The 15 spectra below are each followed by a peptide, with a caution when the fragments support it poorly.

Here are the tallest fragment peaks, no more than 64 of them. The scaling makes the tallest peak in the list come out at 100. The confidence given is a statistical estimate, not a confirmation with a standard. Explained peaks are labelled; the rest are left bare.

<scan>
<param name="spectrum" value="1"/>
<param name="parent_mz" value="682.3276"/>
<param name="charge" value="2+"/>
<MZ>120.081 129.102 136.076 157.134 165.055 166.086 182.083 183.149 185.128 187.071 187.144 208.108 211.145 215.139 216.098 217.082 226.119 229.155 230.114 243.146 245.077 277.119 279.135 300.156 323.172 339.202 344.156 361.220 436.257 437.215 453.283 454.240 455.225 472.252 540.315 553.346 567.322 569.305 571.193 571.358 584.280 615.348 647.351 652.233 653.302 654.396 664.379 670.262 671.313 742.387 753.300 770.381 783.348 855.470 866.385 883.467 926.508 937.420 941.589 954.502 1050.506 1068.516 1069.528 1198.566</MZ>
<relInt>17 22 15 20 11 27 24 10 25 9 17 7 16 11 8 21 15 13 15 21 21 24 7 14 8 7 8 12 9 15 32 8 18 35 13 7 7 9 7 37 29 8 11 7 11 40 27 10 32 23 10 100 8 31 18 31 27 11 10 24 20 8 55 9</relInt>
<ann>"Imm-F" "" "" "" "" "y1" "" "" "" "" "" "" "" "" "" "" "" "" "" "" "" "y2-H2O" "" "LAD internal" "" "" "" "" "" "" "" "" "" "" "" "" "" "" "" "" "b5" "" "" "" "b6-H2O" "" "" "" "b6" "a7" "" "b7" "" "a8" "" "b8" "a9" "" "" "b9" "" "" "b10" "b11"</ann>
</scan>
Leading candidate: RQPSDSVLADEF (almost certain)

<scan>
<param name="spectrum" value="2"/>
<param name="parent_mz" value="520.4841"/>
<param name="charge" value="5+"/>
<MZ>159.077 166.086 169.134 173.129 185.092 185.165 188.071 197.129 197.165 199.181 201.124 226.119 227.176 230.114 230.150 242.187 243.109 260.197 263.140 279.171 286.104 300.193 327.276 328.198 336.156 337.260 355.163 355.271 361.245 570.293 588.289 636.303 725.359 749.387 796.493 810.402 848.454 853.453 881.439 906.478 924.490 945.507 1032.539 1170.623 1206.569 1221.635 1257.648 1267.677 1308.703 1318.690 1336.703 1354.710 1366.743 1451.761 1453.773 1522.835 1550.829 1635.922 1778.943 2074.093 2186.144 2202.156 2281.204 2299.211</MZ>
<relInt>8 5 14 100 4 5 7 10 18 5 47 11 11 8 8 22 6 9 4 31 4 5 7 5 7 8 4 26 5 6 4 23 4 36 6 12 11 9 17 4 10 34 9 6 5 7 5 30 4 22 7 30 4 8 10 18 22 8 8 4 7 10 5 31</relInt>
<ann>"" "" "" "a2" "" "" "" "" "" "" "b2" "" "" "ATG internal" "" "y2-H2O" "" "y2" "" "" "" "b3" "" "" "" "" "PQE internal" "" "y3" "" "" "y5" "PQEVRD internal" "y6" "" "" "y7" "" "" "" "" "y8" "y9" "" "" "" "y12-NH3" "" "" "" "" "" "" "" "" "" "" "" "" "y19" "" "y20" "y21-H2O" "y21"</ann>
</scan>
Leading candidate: SLVPQEVRDKATGGKSPVIDC(+57.02)TKL (highly likely)

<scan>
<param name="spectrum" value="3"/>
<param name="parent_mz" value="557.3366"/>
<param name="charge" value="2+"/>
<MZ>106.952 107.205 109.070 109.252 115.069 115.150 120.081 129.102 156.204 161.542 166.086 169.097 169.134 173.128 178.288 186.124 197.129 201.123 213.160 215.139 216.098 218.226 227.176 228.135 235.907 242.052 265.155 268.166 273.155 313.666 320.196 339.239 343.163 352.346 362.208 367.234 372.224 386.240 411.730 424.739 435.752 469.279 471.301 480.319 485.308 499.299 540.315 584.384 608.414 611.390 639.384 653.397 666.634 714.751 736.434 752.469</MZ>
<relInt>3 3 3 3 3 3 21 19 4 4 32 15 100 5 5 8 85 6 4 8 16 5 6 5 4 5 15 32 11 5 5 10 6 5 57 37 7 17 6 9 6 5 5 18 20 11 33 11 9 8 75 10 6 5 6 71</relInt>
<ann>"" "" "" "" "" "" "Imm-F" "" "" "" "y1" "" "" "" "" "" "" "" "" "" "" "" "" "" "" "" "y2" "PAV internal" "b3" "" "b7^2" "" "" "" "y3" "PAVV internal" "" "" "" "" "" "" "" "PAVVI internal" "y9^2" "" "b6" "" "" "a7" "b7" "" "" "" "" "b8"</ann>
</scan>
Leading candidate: SGKPAVVIPVF (almost certain)

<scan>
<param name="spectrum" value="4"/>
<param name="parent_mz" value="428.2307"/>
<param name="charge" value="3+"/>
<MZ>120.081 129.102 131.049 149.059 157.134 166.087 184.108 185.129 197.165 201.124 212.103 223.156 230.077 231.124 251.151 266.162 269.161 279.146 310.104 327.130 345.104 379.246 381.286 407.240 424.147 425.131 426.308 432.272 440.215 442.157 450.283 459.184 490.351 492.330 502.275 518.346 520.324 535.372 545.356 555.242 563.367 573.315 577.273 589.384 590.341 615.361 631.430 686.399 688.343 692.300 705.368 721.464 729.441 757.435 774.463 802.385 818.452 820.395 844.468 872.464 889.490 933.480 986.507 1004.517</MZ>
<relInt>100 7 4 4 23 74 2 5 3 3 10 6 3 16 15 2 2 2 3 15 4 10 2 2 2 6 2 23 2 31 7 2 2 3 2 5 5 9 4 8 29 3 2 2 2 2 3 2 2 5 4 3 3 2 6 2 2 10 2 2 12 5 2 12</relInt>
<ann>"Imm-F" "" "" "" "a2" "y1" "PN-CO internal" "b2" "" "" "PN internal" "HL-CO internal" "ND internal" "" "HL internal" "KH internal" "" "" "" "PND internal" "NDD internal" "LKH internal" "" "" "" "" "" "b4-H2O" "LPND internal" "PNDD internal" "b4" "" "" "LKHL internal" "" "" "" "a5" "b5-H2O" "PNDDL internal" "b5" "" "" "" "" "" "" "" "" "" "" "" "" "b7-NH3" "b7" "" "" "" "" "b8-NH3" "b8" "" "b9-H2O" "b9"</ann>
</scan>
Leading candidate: ALKHLPNDDLF (almost certain)

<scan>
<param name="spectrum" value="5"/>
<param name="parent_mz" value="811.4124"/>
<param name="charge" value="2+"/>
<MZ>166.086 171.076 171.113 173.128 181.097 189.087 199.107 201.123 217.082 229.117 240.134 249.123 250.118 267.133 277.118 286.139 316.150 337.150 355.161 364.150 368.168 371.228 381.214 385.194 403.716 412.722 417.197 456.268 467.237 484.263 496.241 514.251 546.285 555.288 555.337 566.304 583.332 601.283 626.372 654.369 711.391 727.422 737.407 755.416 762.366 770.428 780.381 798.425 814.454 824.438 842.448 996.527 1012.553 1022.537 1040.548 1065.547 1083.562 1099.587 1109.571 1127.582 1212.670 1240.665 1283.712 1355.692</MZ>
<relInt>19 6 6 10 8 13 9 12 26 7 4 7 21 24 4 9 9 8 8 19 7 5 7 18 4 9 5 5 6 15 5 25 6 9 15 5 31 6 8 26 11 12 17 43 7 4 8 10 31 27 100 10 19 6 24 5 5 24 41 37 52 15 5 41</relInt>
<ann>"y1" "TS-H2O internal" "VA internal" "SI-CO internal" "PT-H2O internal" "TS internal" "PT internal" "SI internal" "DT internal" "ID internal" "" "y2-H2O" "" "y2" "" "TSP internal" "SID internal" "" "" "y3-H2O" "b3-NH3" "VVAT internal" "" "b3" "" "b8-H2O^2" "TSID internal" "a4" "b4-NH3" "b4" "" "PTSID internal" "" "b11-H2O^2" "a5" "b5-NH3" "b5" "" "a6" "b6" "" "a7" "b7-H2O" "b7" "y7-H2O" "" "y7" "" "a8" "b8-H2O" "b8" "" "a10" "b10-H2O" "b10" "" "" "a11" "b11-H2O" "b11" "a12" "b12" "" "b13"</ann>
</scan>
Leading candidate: NNRVVATSPTSIDTF (almost certain)

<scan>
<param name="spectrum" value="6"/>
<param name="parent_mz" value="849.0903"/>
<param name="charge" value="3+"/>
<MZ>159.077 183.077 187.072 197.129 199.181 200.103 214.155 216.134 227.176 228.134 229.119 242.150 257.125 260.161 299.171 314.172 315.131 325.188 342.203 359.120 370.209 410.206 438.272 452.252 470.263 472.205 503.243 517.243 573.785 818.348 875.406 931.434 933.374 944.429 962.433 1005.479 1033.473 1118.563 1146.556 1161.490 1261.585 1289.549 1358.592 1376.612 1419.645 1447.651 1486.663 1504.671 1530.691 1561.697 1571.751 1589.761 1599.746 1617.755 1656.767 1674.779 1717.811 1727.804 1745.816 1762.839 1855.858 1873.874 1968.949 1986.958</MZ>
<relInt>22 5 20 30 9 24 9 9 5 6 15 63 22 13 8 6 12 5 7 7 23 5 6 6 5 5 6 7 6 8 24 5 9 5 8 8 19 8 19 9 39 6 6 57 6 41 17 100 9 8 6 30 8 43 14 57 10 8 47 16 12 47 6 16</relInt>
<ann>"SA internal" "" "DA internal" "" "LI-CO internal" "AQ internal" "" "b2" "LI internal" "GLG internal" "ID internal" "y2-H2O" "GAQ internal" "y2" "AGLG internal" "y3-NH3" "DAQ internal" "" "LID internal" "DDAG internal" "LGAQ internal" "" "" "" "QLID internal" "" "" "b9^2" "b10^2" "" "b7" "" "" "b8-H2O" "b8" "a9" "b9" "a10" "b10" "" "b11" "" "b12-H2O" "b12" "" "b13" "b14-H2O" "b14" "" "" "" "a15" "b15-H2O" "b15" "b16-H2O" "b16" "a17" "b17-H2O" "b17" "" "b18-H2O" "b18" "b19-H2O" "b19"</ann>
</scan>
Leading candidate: SKIDRC(+57.02)DSALDDAGLGAQLIDAQI (almost certain)

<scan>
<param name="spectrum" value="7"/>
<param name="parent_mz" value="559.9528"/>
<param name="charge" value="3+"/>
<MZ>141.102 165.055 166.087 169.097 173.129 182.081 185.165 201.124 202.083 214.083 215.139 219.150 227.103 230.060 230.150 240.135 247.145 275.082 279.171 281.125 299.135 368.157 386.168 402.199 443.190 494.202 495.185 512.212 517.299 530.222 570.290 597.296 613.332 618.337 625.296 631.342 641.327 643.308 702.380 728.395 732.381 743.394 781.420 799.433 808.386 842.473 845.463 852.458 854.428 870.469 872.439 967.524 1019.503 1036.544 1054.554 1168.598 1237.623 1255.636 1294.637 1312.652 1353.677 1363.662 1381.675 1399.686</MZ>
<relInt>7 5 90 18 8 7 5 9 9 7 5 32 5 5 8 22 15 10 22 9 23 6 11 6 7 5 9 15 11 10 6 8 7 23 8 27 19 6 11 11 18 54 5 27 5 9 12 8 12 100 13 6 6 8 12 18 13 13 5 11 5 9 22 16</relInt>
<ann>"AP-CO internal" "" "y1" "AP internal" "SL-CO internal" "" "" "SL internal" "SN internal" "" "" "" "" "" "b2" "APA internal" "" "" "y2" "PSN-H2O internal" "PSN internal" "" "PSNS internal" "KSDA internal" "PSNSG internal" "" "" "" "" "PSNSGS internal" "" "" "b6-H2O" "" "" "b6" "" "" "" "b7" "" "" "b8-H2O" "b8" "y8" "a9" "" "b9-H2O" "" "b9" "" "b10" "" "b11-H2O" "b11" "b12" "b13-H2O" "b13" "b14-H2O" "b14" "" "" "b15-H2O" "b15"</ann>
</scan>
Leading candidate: TKKSDAPAAPSNSGSLF (almost certain)

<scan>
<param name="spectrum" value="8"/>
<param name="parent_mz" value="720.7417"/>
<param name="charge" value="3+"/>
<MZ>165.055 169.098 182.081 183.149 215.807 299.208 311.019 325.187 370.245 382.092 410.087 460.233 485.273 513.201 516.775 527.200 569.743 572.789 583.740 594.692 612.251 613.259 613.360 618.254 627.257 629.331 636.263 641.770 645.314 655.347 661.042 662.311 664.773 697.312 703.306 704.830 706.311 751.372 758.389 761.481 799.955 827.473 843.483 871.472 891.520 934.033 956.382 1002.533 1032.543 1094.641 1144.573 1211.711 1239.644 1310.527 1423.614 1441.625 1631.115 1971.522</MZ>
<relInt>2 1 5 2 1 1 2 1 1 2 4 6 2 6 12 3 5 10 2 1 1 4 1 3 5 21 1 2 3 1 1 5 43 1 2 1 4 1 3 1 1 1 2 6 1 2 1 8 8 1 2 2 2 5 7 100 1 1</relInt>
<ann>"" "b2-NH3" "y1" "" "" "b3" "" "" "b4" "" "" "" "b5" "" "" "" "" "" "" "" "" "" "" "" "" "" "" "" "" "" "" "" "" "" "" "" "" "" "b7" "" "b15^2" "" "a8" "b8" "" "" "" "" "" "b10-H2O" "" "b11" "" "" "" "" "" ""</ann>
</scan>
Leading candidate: KGLADC(+57.02)LIKIVKSDGPIGLY (highly likely)

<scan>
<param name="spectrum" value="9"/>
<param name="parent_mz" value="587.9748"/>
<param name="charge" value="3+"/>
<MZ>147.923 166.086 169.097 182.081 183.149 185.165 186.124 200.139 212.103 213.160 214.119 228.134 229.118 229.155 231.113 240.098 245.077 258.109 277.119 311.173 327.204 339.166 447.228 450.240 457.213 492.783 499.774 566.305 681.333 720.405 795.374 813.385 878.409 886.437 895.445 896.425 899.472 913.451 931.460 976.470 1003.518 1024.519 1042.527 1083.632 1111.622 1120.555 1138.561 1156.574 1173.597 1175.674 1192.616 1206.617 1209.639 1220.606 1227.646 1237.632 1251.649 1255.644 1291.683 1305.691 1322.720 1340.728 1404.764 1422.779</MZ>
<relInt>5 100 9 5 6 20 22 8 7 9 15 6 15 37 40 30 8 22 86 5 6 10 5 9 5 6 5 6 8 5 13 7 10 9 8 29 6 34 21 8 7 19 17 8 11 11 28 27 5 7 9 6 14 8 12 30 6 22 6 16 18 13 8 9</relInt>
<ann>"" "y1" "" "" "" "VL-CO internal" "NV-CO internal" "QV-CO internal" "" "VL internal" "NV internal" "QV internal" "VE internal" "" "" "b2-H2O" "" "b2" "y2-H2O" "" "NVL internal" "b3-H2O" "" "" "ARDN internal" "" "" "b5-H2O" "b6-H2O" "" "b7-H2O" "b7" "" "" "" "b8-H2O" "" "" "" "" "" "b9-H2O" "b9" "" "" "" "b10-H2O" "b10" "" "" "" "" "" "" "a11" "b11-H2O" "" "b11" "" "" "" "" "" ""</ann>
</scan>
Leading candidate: EQVARDNTKNVLVEF (highly likely)

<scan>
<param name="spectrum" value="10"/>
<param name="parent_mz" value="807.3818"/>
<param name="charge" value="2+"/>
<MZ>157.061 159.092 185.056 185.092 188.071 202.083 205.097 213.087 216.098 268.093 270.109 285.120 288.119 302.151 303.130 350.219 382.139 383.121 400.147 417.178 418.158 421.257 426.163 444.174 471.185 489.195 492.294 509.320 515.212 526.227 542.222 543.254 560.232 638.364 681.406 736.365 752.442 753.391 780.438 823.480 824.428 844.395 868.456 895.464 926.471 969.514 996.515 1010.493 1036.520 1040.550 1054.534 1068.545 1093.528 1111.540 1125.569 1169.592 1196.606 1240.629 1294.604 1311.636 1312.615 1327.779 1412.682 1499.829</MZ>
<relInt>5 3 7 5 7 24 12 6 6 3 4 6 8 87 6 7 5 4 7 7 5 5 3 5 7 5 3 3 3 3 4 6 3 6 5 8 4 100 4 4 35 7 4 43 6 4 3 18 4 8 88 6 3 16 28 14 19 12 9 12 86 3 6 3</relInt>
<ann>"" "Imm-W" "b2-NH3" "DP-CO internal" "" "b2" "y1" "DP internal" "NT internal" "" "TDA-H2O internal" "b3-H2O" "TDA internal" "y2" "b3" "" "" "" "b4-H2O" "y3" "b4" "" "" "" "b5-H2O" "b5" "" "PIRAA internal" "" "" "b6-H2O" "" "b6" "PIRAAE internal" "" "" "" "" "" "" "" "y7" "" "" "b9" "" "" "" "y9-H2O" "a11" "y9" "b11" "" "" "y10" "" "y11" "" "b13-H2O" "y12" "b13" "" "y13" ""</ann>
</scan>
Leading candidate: SNTDAAPIRAAEDPW (almost certain)

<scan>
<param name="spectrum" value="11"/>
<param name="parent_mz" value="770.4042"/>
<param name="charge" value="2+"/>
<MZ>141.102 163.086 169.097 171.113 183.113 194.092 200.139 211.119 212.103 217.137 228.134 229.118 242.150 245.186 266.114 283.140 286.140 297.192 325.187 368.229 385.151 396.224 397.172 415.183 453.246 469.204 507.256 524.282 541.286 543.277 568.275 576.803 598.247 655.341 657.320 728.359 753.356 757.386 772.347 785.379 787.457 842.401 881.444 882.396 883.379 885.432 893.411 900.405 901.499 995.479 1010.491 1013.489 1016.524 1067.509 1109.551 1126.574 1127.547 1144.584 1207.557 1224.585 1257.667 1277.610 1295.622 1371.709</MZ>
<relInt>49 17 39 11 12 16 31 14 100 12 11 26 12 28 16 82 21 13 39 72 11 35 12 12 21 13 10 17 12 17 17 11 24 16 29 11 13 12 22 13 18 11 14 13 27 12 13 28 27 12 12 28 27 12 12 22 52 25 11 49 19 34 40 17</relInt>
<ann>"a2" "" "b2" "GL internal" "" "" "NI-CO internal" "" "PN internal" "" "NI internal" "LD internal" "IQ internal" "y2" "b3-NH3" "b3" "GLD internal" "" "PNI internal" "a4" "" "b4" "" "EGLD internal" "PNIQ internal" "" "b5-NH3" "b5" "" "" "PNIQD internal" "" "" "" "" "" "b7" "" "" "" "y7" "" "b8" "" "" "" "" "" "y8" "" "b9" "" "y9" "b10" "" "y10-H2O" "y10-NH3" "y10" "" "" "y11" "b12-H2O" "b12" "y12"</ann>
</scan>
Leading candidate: APNIQDNKEGLDLL (almost certain)

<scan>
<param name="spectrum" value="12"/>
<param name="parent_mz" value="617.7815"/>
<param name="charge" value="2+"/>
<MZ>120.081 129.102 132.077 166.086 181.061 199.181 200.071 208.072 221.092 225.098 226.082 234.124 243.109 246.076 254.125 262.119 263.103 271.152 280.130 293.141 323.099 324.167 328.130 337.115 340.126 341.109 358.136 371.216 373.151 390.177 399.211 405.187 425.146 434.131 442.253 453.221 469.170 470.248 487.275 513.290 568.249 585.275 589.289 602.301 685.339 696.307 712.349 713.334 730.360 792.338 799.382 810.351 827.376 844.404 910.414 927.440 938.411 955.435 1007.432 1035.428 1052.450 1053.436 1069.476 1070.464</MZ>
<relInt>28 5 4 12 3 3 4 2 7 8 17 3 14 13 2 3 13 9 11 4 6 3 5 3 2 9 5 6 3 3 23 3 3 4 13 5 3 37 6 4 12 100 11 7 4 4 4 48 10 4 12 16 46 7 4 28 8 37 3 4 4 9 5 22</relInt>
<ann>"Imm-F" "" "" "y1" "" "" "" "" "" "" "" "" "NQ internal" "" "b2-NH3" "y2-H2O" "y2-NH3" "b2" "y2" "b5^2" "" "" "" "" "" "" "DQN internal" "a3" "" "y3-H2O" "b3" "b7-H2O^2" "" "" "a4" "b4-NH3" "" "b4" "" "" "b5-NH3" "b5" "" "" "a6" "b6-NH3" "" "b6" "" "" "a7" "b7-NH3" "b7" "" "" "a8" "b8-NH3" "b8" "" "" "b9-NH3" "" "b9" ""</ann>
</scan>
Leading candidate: RNQADQNQNF (almost certain)

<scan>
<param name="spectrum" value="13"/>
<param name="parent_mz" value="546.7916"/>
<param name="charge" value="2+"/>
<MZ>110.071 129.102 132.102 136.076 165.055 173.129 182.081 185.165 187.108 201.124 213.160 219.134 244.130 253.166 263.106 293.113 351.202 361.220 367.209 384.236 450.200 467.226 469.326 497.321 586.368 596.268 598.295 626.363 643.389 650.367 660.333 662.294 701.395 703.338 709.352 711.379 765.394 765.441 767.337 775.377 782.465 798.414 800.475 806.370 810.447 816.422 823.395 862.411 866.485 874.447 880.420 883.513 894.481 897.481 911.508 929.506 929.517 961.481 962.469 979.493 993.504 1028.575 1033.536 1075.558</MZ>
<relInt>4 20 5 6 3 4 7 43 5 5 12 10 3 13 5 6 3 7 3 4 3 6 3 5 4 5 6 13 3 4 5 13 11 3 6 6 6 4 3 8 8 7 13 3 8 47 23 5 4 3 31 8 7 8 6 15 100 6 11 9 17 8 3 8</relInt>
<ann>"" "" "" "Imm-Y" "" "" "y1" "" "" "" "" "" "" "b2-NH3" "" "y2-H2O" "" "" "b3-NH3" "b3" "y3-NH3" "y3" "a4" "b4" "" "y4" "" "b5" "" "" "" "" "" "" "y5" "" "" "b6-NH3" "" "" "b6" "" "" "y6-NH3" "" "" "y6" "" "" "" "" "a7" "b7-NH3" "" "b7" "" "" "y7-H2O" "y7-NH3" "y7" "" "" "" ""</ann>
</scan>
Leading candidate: LRNIEREY (about even); else IRNIEREY (about even)

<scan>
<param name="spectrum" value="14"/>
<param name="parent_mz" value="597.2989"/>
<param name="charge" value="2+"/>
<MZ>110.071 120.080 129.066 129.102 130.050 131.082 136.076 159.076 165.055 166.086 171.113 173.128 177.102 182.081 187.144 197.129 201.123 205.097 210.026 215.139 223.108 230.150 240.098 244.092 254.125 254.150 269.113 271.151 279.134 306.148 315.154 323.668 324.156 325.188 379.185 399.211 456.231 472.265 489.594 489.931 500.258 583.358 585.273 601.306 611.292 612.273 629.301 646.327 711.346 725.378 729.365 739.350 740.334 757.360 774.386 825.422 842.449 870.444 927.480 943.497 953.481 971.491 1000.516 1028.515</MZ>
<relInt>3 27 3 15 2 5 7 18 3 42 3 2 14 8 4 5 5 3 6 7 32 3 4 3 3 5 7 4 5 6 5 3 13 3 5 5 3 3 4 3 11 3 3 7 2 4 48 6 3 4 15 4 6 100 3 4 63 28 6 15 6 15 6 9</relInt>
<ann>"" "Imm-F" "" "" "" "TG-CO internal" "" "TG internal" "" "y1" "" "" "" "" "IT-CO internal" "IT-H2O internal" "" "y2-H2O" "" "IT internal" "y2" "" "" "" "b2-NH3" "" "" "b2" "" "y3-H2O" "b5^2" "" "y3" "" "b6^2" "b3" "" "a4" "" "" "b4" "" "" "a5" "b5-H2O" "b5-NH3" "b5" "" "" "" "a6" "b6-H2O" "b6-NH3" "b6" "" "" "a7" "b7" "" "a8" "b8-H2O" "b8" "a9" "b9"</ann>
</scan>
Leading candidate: NRQTEQITGF (almost certain)

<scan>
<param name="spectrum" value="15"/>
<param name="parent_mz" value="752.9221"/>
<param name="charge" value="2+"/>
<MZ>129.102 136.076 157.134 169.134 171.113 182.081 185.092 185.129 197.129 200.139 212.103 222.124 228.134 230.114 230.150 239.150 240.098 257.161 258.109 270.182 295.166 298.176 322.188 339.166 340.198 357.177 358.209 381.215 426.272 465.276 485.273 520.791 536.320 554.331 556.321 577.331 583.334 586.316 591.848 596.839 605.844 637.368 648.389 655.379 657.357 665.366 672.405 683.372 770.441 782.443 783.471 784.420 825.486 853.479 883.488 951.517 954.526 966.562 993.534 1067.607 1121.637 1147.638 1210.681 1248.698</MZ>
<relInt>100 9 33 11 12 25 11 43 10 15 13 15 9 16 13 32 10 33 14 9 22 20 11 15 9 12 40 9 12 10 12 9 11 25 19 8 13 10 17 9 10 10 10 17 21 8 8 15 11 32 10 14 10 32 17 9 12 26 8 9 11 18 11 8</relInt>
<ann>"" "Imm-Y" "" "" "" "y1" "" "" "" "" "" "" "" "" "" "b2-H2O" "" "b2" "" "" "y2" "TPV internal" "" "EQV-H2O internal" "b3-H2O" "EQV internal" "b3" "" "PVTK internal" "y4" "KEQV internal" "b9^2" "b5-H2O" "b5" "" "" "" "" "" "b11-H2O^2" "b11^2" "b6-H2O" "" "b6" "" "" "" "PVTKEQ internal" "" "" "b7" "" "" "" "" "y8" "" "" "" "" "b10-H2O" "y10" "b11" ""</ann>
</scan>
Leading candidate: KQTPVTKEQVALY (almost certain)

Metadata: Species sampled: Caenorhabditis elegans. Digestion enzyme: chymotrypsin.